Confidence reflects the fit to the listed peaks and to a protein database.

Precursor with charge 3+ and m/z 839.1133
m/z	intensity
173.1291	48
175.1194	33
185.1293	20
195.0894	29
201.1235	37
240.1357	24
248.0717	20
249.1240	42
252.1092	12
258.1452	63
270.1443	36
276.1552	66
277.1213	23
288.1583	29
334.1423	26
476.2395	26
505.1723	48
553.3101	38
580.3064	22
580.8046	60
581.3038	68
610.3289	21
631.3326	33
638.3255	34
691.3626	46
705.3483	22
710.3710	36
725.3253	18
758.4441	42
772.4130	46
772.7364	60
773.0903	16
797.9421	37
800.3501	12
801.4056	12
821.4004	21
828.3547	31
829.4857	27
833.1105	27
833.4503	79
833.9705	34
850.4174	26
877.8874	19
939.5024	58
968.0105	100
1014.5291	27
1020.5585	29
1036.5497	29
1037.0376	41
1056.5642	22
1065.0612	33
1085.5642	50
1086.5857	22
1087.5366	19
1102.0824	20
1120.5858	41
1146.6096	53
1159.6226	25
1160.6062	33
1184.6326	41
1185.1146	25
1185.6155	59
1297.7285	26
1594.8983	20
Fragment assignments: y_2 276.1552; y_4 476.2395; y_7 801.4056; y_9 1014.5291; y_10 1085.5642; y_11 1184.6326; y_12 1297.7285; y_15 1594.8983; y_15^2+ 797.9421; y_16^2+ 833.4503; y_18^2+ 939.5024; y_19^2+ 968.0105; y_20^2+ 1036.5497; y_21^2+ 1065.0612; y_23^3+ 772.4130; b_2 201.1235; b_3 288.1583; b_6 581.3038; b_7 638.3255; b_9 850.4174; b_21^2+ 1020.5585; b_23^2+ 1120.5858; b_24^2+ 1185.1146; y_2-H2O 258.1452; y_21-NH3^2+ 1056.5642; b_3-H2O 270.1443; b_12-H2O 1087.5366; a_2 173.1291; a_6 553.3101; precursor-H2O^3+ 833.1105; internal GH 195.0894; internal GHG 252.1092; b_24^2+ 13C 1185.6155
First choice: TVSVGHGPDAPSLLVAGRPVEAEEK, 99%
Modified residues: none
Calculated monoisotopic mass: 2514.3078 Da
Precursor error: +4.1 ppm
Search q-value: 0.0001
Source protein: Serine/threonine protein kinase (MXAN_1163, Q1DD50)
Order taken from the database: T1-V2, P8-D9, P11-L13, G17-R18, P19-E21, A22-E23

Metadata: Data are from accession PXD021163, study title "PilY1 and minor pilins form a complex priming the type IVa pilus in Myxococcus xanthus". organism=Myxococcus xanthus DK 1622. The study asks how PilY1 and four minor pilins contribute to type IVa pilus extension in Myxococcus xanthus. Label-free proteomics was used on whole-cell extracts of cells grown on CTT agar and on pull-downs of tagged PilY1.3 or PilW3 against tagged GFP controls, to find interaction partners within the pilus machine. The sample: strain: DK1622 derivative. The proteins were cleaved with trypsin. MS used: Q Exactive.